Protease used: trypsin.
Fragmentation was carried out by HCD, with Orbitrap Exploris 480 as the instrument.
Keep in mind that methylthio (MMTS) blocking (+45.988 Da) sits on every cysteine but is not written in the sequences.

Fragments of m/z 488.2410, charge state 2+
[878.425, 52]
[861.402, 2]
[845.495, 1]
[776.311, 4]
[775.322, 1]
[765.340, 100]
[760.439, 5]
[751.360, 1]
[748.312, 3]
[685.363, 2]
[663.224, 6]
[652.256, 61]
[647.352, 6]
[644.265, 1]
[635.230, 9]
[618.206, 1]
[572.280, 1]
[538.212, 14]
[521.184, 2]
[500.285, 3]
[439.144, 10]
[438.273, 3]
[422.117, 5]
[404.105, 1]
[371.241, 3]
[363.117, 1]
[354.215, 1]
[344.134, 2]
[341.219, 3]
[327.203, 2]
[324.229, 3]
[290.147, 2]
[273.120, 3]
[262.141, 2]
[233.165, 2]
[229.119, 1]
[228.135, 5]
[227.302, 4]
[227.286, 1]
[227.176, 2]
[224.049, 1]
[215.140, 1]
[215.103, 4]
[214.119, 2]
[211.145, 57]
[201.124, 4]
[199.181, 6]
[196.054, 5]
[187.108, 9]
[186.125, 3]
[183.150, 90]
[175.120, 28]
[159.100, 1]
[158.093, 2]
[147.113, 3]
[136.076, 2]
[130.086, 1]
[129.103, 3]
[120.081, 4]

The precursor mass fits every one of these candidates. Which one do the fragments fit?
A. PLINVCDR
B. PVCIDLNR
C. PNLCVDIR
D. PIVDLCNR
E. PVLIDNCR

A, namely PLINVCDR. Matched b and y ion counts: 10 for A, 2 for B, 2 for C, 4 for D and 2 for E.

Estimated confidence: 99%
Fragment matches:
158.09,y1-NH3
175.12,y1
183.15,a2
186.13,int NV-CO
199.18,int LI-CO
211.15,b2
214.12,int NV
227.18,int LI
228.14,int IN
273.12,y2-NH3
290.15,y2
324.23,b3
327.20,int INV
341.22,int LIN
363.12,int NVC
422.12,y3-NH3
438.27,b4
439.14,y3
521.18,y4-NH3
538.21,y4
635.23,y5-NH3
652.26,y5
748.31,y6-NH3
765.34,y6
861.40,y7-NH3
878.43,y7